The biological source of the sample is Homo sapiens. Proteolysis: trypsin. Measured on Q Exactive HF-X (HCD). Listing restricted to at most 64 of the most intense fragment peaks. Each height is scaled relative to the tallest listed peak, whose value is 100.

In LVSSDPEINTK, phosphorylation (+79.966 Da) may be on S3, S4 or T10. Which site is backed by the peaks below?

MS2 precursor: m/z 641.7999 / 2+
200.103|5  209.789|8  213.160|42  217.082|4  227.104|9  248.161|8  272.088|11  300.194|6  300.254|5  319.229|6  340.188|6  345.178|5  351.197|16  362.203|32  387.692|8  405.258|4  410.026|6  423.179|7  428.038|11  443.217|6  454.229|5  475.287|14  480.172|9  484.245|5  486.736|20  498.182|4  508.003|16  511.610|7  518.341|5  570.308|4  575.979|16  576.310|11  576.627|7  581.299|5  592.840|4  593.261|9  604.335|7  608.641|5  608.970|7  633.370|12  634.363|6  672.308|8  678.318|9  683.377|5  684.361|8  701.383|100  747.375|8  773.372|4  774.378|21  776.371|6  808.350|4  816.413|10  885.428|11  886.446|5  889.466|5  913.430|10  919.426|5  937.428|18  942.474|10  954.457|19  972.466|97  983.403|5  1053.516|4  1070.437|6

Ion evidence (b_3 at 300.194 and y_8 at 983.403) fits S4, not S3. Checked against y_6++ at 351.197, y_3 at 362.203 and y_6 at 701.383: S4 fits, no fit for T10. Answer: S4 (LVSS(+79.97)DPEINTK).

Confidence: very high, 98%
Peak identities: 213.160 b_2, 227.104 internal PE, 248.161 y_2, 300.194 b_3, 340.188 internal PEI, 345.178 y_3-NH3, 351.197 y_6++, 362.203 y_3, 443.217 y_8-H3PO4++, 454.229 internal PEIN, 475.287 y_4, 484.245 b_5-H3PO4, 486.736 y_9-H3PO4++, 581.299 b_6-H3PO4, 604.335 y_5, 683.377 y_6-H2O, 684.361 y_6-NH3, 701.383 y_6, 816.413 y_7, 885.428 y_8-H3PO4, 972.466 y_9-H3PO4, 983.403 y_8, 1070.437 y_9